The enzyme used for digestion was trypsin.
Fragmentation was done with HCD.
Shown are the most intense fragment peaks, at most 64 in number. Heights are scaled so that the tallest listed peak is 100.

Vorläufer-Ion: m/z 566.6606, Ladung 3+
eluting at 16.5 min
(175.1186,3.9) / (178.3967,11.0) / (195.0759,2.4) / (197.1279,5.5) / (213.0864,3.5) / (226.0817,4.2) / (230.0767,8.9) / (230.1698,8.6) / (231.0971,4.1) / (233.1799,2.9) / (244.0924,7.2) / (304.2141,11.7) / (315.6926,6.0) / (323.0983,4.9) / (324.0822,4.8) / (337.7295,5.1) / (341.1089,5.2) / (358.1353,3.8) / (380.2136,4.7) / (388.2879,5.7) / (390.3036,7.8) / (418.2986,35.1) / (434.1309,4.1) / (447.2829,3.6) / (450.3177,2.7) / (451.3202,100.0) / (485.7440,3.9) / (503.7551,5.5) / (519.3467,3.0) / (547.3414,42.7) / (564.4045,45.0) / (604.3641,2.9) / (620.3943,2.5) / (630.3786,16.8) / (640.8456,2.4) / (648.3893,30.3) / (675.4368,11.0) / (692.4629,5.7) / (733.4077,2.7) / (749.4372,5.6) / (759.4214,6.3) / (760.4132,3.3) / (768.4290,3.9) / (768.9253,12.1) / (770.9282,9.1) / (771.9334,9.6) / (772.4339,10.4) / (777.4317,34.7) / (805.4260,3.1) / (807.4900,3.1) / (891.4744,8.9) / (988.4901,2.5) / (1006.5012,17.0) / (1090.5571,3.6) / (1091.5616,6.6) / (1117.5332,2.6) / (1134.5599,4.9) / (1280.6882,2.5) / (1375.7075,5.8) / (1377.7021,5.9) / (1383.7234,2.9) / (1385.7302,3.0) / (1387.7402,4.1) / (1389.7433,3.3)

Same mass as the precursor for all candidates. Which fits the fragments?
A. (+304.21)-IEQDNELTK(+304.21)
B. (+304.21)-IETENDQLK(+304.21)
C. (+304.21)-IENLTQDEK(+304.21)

(+304.21)-IETENDQLK(+304.21) (B).

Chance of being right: 90%
Labelled peaks:
213.0864 internal ET-H2O
226.0817 internal EN-H2O
230.0767 internal ND
231.0971 internal ET
244.0924 internal EN
358.1353 internal NDQ
390.3036 a1
418.2986 b1
451.3202 y1
519.3467 a2
547.3414 b2
564.4045 y2
620.3943 a3
630.3786 b3-H2O
648.3893 b3
675.4368 y3-NH3
692.4629 y3
749.4372 a4
759.4214 b4-H2O
777.4317 b4
807.4900 y4
891.4744 b5
988.4901 b6-H2O
1006.5012 b6
1117.5332 b7-NH3
1134.5599 b7